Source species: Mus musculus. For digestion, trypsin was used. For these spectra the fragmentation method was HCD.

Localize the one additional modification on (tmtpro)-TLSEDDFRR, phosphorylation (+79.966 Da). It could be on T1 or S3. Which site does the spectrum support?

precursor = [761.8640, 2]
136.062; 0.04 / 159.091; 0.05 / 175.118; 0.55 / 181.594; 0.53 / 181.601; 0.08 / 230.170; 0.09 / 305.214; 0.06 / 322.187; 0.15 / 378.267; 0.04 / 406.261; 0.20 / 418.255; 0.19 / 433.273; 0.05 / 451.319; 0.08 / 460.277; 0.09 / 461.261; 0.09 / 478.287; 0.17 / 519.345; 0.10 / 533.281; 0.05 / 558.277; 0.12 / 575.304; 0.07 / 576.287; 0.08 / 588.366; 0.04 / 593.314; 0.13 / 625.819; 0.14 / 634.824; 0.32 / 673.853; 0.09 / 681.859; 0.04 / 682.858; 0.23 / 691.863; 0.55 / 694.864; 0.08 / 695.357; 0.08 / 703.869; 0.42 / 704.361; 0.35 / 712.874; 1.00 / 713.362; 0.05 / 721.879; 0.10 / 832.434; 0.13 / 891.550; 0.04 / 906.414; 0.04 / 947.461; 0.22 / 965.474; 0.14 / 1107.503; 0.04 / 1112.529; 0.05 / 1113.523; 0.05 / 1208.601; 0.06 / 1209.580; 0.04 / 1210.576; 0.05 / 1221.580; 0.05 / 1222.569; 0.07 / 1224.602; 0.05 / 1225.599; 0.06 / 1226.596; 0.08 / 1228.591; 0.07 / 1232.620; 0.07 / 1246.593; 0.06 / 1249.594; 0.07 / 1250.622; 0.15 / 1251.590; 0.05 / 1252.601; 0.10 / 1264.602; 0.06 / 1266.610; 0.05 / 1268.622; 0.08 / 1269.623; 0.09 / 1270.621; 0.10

Agreement with b1 at 406.261 and b2 at 519.345 is found for S3 but not for T1. Result: site S3, (tmtpro)-TLS(ph)EDDFRR.

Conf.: 99%
Peak labels:
y1: 175.118
y3: 478.287
y4: 593.314
b1: 406.261
b2: 519.345
y3-H2O: 460.277
y3-NH3: 461.261
y4-H2O: 575.304
y4-NH3: 576.287
b3-H3PO4: 588.366
b5-H3PO4: 832.434
b6-H3PO4: 947.461
b8-H3PO4: 1250.622
b8-H3PO4 2+: 625.819
a1: 378.267
parent-H3PO4 2+: 712.874
tag ion: 305.214